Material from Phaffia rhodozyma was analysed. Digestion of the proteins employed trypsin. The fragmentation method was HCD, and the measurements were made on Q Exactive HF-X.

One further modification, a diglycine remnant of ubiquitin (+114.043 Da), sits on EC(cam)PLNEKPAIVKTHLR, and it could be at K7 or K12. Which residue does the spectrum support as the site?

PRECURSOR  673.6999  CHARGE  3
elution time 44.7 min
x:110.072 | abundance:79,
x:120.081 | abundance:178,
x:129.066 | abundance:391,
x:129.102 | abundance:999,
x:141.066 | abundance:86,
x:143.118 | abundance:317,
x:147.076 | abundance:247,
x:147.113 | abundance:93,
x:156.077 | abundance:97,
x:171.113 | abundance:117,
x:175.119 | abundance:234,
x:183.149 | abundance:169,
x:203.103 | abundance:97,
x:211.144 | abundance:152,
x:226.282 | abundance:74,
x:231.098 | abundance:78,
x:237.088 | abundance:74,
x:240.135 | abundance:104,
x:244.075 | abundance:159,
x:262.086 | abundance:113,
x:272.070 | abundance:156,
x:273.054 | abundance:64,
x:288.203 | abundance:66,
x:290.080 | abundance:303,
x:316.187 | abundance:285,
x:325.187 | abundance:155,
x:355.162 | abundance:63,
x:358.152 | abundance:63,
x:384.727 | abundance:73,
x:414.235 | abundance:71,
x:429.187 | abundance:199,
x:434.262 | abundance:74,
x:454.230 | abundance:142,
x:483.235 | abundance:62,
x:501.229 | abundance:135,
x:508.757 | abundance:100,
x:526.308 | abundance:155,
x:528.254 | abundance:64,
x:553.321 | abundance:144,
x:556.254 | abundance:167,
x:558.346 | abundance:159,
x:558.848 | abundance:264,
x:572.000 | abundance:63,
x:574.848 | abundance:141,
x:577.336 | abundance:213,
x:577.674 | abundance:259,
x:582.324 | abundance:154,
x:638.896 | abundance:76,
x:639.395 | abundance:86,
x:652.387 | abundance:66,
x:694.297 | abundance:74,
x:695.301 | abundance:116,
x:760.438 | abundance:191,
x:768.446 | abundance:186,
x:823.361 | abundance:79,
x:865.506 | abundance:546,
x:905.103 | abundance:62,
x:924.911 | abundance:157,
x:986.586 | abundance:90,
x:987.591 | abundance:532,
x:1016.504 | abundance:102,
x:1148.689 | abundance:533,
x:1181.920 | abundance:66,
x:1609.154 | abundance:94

It is K12, and not K7, that fits y9++ at 574.848, y5+ at 768.446 and y9+ at 1148.689. It is on K12, making the peptide EC(cam)PLNEKPAIVK(gg)THLR.

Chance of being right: 99%
Annotation: 865.506 is y14++; 1148.689 is y9+; 290.080 is b2+; 577.674 is y14+++ isotope; 175.119 is y1+; 577.336 is y14+++; 760.438 is y12++; 768.446 is y5+; 272.070 is b2-H2O+; 526.308 is y4+; 325.187 is internal PLN; 582.324 is internal PLNEK; 454.230 is internal PLNE; 574.848 is y9++; 262.086 is a2+; 639.395 is y10++ isotope; 110.072 is imm. H; 638.896 is y10++; 434.262 is y6++; 384.727 is y5++; 288.203 is y2+